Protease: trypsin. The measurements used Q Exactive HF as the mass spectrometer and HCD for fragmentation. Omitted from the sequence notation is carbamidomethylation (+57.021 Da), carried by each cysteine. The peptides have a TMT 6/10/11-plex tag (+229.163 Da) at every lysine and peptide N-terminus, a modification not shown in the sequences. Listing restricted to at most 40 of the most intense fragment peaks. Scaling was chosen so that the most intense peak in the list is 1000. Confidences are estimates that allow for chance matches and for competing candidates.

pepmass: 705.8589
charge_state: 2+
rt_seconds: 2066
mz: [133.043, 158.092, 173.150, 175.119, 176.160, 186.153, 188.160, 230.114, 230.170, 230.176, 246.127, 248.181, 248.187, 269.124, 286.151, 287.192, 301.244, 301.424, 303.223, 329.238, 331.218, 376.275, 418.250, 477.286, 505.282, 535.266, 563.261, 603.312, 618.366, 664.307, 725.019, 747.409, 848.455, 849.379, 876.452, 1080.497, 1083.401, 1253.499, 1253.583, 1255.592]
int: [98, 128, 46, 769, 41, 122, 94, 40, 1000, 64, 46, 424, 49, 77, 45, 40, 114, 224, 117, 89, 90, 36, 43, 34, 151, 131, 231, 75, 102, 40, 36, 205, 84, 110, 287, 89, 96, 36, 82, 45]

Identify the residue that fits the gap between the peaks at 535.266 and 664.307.
Peak-to-peak difference 129.041; matches glutamate (E), residue mass 129.043.

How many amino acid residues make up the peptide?
10 residues in total.

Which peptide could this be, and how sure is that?
TSSLEEMTQR (confidence 99%)

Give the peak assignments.
158.09 [y1-17], 175.12 [y1], 230.17 [intact tag], 286.15 [y2-17], 303.22 [a1], 331.22 [b1], 418.25 [b2], 477.29 [a3], 505.28 [b3], 535.27 [y4], 618.37 [b4], 664.31 [y5], 747.41 [b5], 848.46 [a6], 876.45 [b6], 1080.50 [y9]
Likely co-fragmented peptide: VNCMDCLDR/2 at m/z 706.32, with 563.26 [y4], 603.31 [b3], 849.38 [b5], 1083.40 [y8]